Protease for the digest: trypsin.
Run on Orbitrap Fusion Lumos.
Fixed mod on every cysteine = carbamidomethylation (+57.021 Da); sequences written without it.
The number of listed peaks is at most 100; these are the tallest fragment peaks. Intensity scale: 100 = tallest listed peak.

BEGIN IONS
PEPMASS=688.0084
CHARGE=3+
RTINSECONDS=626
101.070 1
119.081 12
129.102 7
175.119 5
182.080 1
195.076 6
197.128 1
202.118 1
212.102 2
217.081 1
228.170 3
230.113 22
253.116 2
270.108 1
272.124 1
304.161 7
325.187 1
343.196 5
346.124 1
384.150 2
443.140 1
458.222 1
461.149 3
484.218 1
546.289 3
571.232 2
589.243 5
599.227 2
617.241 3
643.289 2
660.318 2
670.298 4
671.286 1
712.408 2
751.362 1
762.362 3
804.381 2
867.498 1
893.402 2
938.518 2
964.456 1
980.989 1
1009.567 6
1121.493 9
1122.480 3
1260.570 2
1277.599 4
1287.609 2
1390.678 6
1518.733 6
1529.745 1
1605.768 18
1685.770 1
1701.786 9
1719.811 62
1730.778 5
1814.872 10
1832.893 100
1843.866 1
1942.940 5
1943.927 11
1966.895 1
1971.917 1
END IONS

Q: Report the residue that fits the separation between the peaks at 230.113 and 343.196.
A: Subtraction gives 113.083, which matches the residue mass of leucine or isoleucine (L/I) (113.084).

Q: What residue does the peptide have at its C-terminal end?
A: Arginine (R).

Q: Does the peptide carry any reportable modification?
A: No, none to report.

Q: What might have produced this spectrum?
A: TQINSQLRPMMSELEER, 99%

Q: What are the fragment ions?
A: y15 at 1832.893 | y14 at 1719.811 | b2 at 230.113 | y13 at 1605.768 | y16-NH3 at 1943.927 | y15-H2O at 1814.872 | y9 at 1121.493 | y14-H2O at 1701.786 | y2 at 304.161 | y11 at 1390.678 | y12 at 1518.733 | y16-H2O at 1942.940 | b3 at 343.196 | y1 at 175.119 | y10 at 1277.599 | y6 at 762.362 | y4 at 546.289 | y7 at 893.402 | y10-NH3 at 1260.570 | b2-H2O at 212.102 | y16++ at 980.989 | a2 at 202.118 | b3-H2O at 325.187 | immonium Q at 101.070 | internal SE at 217.081 | y12-NH3++ at 751.362

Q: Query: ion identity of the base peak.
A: m/z 1832.893 represents y15, namely the last 15 residues (INSQLRPMMSELEER), charge 1+.

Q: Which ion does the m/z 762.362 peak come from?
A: At m/z 762.362 the ion is y6, which denotes the last 6 residues (SELEER), charge 1+.

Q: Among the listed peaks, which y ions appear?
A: y1, y2, y4, y6, y7, y9, y10, y11, y12, y13, y14, y15 and y16.

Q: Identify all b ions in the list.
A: b2 and b3.